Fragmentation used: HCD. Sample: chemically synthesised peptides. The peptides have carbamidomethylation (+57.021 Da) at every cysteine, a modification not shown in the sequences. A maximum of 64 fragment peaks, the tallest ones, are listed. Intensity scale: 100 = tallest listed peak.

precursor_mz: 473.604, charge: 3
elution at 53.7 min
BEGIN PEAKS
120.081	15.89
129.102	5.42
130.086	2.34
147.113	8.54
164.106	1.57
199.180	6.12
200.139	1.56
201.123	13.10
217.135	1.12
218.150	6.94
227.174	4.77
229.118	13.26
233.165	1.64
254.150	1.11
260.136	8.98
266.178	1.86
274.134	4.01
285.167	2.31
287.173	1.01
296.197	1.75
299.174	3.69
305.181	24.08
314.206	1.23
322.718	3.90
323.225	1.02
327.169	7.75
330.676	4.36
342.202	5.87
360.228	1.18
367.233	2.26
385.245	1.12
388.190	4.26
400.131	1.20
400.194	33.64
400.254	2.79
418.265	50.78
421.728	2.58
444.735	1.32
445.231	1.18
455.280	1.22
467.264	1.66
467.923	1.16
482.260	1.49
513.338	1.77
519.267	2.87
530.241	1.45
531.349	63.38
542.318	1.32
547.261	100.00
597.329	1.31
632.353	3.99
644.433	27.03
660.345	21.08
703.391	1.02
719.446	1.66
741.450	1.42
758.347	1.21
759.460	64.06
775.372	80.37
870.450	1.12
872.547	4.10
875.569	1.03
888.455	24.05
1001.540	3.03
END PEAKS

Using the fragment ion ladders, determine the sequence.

The 3+ precursor ion, m/z 473.604, has neutral mass 1417.790 Da.

The y ladder begins at 19.018 (water plus a proton) and is read from the C-terminus:
y1 147.113: +128.095 = K
y2 218.150: +71.037 = A
y3 305.181: +87.031 = S
y4 418.265: +113.084 = L/I
y5 531.349: +113.084 = L/I
y6 644.433: +113.084 = L/I
y7 759.460: +115.027 = D
y8 872.547: +113.087 = L/I
Delta mass, final y ion to intact peptide (MH+): 546.25 = unidentified residues

In the b series, reading runs from the N-terminus and begins at a proton (1.007):
b2 285.167: +284.160 = possibly Q + R
b3 400.194: +115.027 = D
b4 547.261: +147.067 = F
b5 660.345: +113.084 = L/I
b6 775.372: +115.027 = D
b7 888.455: +113.083 = L/I
b8 1001.540: +113.085 = L/I

That gives {284.160}DFLDLLLSAK; these steps do not settle the rest. L stands for leucine or isoleucine, which have the same mass.

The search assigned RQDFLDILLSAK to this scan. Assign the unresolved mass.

RQ accounts for the 284.160 gap (calc. 284.160).
Its calculated mass is 1417.793 Da, and the precursor gives 1417.790.

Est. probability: 0.99
Ions assigned: 547.261 b4, 775.372 b6, 759.460 y7, 531.349 y5, 418.265 y4, 400.194 b3, 644.433 y6, 305.181 y3, 888.455 b7, 660.345 b5, 120.081 immonium F, 229.118 internal LD, 201.123 y2-NH3, 147.113 y1, 218.150 y2, 199.180 internal IL-CO, 342.202 internal LDI, 129.102 y1-H2O, 227.174 internal IL, 330.676 b5++, 388.190 b6++, 872.547 y8, 274.134 b4++, 632.353 a5, 322.718 y6++, 1001.540 b8, 519.267 a4, 400.254 y4-H2O, 130.086 y1-NH3, 285.167 b2, 266.178 y5++, 513.338 y5-H2O, 200.139 y2-H2O, 741.450 y7-H2O, 444.735 b7++, 314.206 y6-NH3++, 758.347 b6-NH3, 467.923 p-NH3+++, 385.245 internal LLSA, 870.450 b7-H2O, 287.173 y3-H2O